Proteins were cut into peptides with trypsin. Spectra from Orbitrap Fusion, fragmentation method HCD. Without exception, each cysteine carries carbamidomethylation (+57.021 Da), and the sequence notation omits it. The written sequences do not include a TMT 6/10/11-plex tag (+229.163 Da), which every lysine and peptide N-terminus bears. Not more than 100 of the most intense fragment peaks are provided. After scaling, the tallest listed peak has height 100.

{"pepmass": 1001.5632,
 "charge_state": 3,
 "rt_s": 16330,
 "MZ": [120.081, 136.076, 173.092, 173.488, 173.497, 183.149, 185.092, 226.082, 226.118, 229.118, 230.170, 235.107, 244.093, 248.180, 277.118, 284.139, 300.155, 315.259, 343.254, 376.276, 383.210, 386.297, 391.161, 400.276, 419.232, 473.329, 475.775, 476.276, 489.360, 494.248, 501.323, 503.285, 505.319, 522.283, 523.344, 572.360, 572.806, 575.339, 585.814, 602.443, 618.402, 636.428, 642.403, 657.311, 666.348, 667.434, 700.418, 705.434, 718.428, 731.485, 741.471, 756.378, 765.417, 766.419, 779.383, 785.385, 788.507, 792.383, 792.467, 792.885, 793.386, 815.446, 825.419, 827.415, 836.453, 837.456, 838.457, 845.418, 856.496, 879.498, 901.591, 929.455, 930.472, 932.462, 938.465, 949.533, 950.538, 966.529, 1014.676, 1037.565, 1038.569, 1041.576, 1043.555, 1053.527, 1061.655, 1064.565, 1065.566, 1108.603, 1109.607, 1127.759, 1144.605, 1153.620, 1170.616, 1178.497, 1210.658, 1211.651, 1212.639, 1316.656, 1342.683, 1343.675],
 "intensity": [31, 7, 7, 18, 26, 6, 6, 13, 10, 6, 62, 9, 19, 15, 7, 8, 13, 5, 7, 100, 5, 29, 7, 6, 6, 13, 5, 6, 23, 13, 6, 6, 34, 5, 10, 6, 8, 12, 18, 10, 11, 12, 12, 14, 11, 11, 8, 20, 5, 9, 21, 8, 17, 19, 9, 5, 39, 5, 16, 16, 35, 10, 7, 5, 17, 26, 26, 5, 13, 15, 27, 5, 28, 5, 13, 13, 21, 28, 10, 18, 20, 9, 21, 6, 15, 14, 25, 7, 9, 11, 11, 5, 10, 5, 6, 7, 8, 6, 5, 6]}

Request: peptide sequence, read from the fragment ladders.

The precursor is at m/z 1001.5632, its charge is 3+, and its neutral mass is 3001.668 Da.

y ladder from the C-terminus, baseline water + proton = 19.018:
y1 376.276: +357.258 = K(+229.16)
y2 489.360: +113.084 = L/I
y3 602.443: +113.083 = L/I
y4 731.485: +129.042 = E
y5 788.507: +57.022 = G
y6 901.591: +113.084 = L/I
y7 1014.676: +113.085 = L/I
y8 1127.759: +113.083 = L/I
MH+ minus the last y ion: 1874.92 = an unassigned stretch

Here is the b series, read from the N-terminus and starting from a proton (1.007):
b2 400.276: +399.269 = a gap that fits A + V, or G + L/I, after taking off the terminal +229.16 (order open)
b3 501.323: +101.047 = T
b4 572.360: +71.037 = A
b5 700.418: +128.058 = Q
b6 815.446: +115.028 = D
b7 930.472: +115.026 = D
b8 1043.555: +113.083 = L/I
b9 1144.605: +101.050 = T
b11 1316.656: +172.051 = a gap that fits D + G (order open)

The complement of y 1127.759 lies 559.27 from b 1316.656: an unassigned stretch

Result: {399.269}TAQDDLT{172.051}{559.27}LLLGELLK, incomplete where a mass is shown. Each L may be isoleucine.

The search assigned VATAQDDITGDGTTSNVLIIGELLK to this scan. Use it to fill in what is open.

- (+229.16)-VA: calculated 399.268, observed 399.269
- GD: calculated 172.048, observed 172.051
- GTTSNV: calculated 559.260, observed 559.27
Calculated mass 3001.659 Da; observed 3001.668 Da.

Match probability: 99%
Matched peaks: 376.276 y1+, 489.360 y2+, 602.443 y3+, 731.485 y4+, 788.507 y5+, 901.591 y6+, 1014.676 y7+, 1127.759 y8+, 400.276 b2+, 501.323 b3+, 572.360 b4+, 700.418 b5+, 815.446 b6+, 930.472 b7+, 1043.555 b8+, 1144.605 b9+, 1316.656 b11+, 473.329 a3+, 300.155 internal-IGE, 230.170 whole tag